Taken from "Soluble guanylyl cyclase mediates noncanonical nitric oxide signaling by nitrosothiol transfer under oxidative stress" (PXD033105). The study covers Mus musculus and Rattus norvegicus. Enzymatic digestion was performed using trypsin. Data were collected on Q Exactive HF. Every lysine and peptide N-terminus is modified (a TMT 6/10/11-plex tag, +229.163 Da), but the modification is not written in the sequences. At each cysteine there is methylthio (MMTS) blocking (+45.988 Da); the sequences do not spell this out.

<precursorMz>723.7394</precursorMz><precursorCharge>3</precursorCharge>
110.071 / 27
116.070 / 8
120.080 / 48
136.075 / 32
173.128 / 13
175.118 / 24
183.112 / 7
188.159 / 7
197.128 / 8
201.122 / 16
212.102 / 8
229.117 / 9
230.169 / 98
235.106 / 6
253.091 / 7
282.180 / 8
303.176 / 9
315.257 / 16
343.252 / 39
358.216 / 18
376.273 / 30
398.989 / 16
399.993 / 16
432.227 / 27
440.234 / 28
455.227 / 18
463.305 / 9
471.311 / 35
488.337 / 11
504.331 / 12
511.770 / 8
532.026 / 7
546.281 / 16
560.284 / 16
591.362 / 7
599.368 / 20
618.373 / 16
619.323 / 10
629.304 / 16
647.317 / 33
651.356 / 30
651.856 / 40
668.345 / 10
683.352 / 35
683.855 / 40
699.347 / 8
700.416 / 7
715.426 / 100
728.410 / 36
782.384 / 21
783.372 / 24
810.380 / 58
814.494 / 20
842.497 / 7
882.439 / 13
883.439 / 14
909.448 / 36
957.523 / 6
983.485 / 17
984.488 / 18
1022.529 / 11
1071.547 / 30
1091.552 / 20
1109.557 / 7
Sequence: SDQSYVISFVVPNQK
Confidence: 0.90
Calculated mass: 2168.1883 Da
Error: +3.7 ppm
Intensity explained: 46%
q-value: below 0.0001
Neutral mass: 2168.196 Da
Peak labels:
ion	m/z
imm F	120.080
imm Y	136.075
cleaved tag	230.169
y(4)++	358.216
y(1)	376.273
b(2)	432.227
y(2)	504.331
b(3)	560.284
y(3)	618.373
a(4)	619.323
b(4)-H2O	629.304
b(4)	647.317
y(4)	715.426
a(5)	782.384
b(5)	810.380
y(5)	814.494
b(6)	909.448
b(7)	1022.529
b(8)-H2O	1091.552
b(8)	1109.557